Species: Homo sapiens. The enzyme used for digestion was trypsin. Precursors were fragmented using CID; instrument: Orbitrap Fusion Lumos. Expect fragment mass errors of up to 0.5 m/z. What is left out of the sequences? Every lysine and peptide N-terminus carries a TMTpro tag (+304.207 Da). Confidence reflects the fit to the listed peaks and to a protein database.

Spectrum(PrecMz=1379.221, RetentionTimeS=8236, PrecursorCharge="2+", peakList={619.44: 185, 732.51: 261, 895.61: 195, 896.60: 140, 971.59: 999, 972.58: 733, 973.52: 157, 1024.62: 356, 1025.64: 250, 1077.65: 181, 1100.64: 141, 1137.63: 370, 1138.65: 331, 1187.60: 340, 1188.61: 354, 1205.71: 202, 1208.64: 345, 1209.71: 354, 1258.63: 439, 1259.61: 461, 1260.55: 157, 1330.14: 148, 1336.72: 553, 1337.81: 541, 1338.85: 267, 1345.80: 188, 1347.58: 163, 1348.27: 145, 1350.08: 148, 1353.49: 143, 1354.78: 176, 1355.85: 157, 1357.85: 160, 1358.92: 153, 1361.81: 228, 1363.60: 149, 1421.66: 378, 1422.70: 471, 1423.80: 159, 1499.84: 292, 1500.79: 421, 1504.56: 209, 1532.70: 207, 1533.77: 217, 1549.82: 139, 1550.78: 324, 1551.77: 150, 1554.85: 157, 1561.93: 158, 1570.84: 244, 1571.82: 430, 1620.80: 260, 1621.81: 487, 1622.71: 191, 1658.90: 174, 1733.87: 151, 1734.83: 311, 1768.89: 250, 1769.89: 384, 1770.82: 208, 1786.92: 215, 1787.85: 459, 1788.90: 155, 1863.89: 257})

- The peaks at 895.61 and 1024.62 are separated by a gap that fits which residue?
  The spacing of 129.01 matches glutamate (E), whose residue mass is 129.04.

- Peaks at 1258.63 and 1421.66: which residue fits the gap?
  gap=163.03; residue=tyrosine (Y); residue mass=163.06

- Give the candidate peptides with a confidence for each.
  * TNVLYELAQYASEPSEQELLR - 90%

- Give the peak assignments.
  {"y8": 971.59, "y9": 1100.64, "y10": 1187.60, "y11": 1258.63, "y12": 1421.66, "y13": 1549.82, "y14": 1620.80, "y15": 1733.87, "b3": 619.44, "b4": 732.51, "b5": 895.61, "b6": 1024.62, "b7": 1137.63, "b8": 1208.64, "b9": 1336.72, "b10": 1499.84, "b11": 1570.84, "b13": 1786.92, "y13-NH3": 1532.70, "b13-H2O": 1768.89, "b13-NH3": 1769.89, "b5 iso1": 896.60, "y8 iso1": 972.58, "b6 iso1": 1025.64, "b7 iso1": 1138.65, "b9 iso1": 1337.81, "y13-NH3 iso1": 1533.77, "b13-NH3 iso1": 1770.82}

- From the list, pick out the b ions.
  b3, b4, b5, b6, b7, b8, b9, b10, b11 and b13.